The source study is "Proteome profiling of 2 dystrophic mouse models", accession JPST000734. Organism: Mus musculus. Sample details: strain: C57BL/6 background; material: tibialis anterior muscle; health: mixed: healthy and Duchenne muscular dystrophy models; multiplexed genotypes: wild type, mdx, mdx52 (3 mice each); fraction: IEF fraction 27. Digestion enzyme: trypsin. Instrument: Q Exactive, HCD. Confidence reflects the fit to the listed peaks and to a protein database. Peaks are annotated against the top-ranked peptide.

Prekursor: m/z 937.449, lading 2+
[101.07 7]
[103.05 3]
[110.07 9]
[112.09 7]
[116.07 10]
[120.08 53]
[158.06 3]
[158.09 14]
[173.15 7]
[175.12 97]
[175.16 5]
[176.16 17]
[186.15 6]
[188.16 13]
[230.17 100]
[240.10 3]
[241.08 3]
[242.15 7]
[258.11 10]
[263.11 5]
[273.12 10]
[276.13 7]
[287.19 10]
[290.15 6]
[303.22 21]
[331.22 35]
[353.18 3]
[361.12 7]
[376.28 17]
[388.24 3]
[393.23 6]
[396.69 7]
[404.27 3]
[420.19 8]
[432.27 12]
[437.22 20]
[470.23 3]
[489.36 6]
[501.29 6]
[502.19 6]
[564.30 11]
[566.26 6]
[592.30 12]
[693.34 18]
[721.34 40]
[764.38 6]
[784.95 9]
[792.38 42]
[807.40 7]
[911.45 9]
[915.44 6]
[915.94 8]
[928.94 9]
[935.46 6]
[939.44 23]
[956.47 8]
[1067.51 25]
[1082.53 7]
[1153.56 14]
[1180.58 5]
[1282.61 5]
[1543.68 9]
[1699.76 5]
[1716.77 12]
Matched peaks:
cleaved tag	230.17
y1+	175.12
F immonium	120.08
b5+	792.38
b4+	721.34
b1+	331.22
b7+	1067.51
b6+	939.44
a1+	303.22
y3+	437.22
a4+	693.34
y1-NH3+	158.09
y9+	1153.56
b2+	432.27
b3+	592.30
a3+	564.30
y2-NH3+	273.12
internal-QE	258.11
y12+	1543.68
prec-NH3++	928.94
a6+	911.45
y3-NH3+	420.19
Q immonium	101.07
internal-QL	242.15
y8+	1082.53
internal-FQ	276.13
R-NH3 immonium	112.09
y6+	807.40
internal-C(+57.02)EA	361.12
y7+	935.46
y4+	566.26
y2+	290.15
a5+	764.38
y10+	1282.61
b8+	1180.58
a2+	404.27
internal-QE-H2O	240.10
Possible peptides:
#1 (+229.16)-TTC(+57.02)EAFQLQEFDR: 0.99
PTMs: a TMT 6/10/11-plex tag on the N-terminus and carbamidomethylation on C3
Calculated monoisotopic mass: 1872.8879 Da
Bonds covered: 12 of 12
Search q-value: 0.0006
Taxon: Mus musculus
Precursor neutral mass: 1872.883 Da
Residues the ladder does not order: none